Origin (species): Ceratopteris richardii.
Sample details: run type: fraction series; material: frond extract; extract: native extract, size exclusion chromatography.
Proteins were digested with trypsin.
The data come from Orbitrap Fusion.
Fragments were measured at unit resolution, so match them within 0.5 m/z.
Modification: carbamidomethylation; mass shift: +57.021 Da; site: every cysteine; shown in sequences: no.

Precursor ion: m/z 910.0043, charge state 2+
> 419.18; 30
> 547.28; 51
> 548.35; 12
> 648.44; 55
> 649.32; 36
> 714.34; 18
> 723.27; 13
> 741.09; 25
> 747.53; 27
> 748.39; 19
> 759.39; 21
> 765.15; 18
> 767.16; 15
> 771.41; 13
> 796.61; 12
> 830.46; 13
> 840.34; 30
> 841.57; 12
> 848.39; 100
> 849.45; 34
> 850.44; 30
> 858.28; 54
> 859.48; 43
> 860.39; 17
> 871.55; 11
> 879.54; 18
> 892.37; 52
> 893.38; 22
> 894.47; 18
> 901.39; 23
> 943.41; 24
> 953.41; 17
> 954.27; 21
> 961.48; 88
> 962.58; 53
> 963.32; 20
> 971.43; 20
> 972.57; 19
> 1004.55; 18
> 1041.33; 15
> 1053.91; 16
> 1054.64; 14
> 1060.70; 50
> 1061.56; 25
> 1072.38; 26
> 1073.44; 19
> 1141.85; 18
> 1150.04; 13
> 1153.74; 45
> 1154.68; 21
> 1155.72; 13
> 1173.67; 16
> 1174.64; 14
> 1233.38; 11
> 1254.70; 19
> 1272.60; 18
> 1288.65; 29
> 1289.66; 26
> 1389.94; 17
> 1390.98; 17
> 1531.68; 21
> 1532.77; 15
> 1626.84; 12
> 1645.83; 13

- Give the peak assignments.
  y3	419.18
y4	547.28
y4 isotope	548.35
y5	648.44
y6	747.53
b8	759.39
y7-H2O or a9	830.46
b9-H2O	840.34
y7	848.39
y7 isotope	849.45
b9	858.28
y8-H2O or a10	943.41
b10-H2O	953.41
y8	961.48
y8 isotope	962.58
b10	971.43
b11-H2O	1054.64
y9	1060.70
y9 isotope	1061.56
b11	1072.38
b11 isotope	1073.44
y10	1173.67
y10 isotope	1174.64
b13-H2O	1254.70
b13	1272.60
y11	1288.65
y11 isotope	1289.66
y12	1389.94
y12 isotope	1390.98
b15	1531.68
b15 isotope	1532.77
b16-H2O	1626.84

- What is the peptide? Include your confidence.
  - TGVTATDLVLTVTQMLR (confidence 0.99)